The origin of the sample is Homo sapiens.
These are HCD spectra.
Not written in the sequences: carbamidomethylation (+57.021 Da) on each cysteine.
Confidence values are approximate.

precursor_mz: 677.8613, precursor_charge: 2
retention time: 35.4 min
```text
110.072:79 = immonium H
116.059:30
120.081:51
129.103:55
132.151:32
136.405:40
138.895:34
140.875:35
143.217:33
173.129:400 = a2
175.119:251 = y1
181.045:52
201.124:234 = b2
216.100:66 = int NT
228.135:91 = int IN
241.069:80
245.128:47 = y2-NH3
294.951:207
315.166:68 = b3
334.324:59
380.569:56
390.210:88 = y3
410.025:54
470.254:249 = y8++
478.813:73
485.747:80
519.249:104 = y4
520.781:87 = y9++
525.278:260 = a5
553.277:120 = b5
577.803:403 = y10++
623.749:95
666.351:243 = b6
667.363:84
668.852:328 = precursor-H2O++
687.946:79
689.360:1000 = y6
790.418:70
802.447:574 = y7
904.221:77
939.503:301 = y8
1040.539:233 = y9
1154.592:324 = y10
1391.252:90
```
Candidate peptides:
- SINTHLGIEQSR (0.99)
Calculated monoisotopic mass: 1353.7001 Da; Mass error: +5.9 ppm; Intensity explained: 79%; Neutral mass: 1353.708 Da; Stretches of unproven order: S1-I2, G7-I8, Q10-S11